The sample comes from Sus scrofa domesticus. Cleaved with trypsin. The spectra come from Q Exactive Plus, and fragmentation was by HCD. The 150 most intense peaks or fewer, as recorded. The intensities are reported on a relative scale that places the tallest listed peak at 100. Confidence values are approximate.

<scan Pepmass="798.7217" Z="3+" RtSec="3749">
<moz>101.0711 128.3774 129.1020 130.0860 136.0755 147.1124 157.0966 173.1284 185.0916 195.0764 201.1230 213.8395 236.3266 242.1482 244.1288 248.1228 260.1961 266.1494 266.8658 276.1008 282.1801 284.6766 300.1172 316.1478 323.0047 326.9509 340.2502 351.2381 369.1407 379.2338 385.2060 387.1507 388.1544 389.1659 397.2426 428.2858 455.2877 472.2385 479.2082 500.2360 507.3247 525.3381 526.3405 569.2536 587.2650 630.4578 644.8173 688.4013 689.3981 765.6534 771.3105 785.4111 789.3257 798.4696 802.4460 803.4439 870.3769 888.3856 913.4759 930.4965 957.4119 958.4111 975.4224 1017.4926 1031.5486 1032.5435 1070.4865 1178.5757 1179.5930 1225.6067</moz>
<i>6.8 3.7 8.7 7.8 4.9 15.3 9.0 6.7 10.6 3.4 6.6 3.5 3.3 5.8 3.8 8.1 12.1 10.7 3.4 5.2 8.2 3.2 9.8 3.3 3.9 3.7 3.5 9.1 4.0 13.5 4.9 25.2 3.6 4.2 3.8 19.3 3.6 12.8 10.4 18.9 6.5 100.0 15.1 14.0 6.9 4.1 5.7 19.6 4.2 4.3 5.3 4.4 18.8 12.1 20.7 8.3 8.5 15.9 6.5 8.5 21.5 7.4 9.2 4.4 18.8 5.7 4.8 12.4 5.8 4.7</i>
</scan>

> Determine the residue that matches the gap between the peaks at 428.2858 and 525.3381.
The gap equals 97.0523 and corresponds to proline (P), which has a residue mass of 97.0528.

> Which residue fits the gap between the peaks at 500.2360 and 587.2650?
Here the gap is 87.0290, a match for serine (S) with its residue mass of 87.0320.

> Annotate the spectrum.
147.1124: y1 +K
260.1961: y2 +I
428.2858: y4 +PA
525.3381: y5 +P
688.4013: y6 +Y
802.4460: y7 +N
930.4965: y8 +Q
1031.5486: y9 +T
1178.5757: y10 +M(ox)
185.0916: b2 +SP
387.1507: b4 +SD
500.2360: b5 +I
587.2650: b6 +S
789.3257: b8 +SD
888.3856: b9 +V
975.4224: b10 +S
129.1020: y1-H2O
130.0860: y1-NH3
785.4111: y7-NH3
913.4759: y8-NH3
644.8173: y11-H2O²⁺
369.1407: b4-H2O
569.2536: b6-H2O
771.3105: b8-H2O
870.3769: b9-H2O
957.4119: b10-H2O
157.0966: a2
244.1288: a3
472.2385: a5
173.1284: IS-CO internal
201.1230: IS internal
242.1482: IQ internal
266.1494: PPA internal
276.1008: QM(ox) internal
282.1801: PAI internal
300.1172: PSD internal
316.1478: SDI internal
379.2338: PPAI internal
389.1659: SSDV internal
101.0711: Imm-Q
136.0755: Imm-Y
388.1544: b4 isotope
526.3405: y5 isotope
803.4439: y7 isotope
958.4111: b10-H2O isotope
1032.5435: y9 isotope

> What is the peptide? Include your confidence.
SPSDISSDVSIQM(ox)TQNYPPAIK, 0.99

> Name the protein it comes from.
Voltage-dependent calcium channel gamma-7 subunit (CACNG7, A0A8D1XHI4), residues 300 to 321; the same sequence is also encoded elsewhere (other genes: 1).